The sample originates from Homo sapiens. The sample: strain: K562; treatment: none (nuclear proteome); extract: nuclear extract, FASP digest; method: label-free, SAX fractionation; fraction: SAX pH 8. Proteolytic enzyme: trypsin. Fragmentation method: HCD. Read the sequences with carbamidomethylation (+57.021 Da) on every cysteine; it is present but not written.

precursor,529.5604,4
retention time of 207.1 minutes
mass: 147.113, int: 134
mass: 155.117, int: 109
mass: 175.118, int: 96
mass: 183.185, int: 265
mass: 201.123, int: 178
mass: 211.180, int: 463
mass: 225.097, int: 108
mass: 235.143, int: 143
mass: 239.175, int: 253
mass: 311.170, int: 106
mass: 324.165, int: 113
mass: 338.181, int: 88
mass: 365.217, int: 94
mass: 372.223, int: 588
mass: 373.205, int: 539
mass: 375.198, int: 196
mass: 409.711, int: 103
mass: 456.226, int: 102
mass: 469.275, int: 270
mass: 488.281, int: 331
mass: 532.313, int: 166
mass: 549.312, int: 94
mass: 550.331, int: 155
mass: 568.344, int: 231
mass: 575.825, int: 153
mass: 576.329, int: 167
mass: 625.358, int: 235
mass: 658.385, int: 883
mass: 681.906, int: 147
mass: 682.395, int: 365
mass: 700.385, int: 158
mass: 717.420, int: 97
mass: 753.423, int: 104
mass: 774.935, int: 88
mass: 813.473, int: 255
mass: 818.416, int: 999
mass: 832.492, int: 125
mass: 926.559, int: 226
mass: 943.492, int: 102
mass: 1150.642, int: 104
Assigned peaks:
- 147.113: y1 +K
- 373.205: y3 +PE
- 700.385: y6 +VVE
- 813.473: y7 +L
- 926.559: y8 +L
- 532.313: y9++ +H
- 1150.642: y10 +S
- 575.825: y10++
- 625.358: y11++ +V
- 681.906: y12++ +L
- 717.420: y13++ +A
- 372.223: b4
- 469.275: b5 +P
- 235.143: b5++
- 568.344: b6 +V
- 682.395: b7 +N
- 753.423: b8 +A
- 550.331: b6-H2O
- 225.097: int SH
- 311.170: int PVN
- 324.165: int VSH
- 338.181: int SHL
- 576.329: y10++ M+1
Peptide matches:
#1 KTAAPVNALVSHLLVVEPEK - high, 99%
Mods: none
Monoisotopic mass: 2114.2099 Da
Precursor error: +1.2 ppm
Matched intensity: 51%
Protein: Steroid hormone receptor ERR1 (ESRRA, P11474)
Protein's organism: Homo sapiens
Measured neutral mass: 2114.212 Da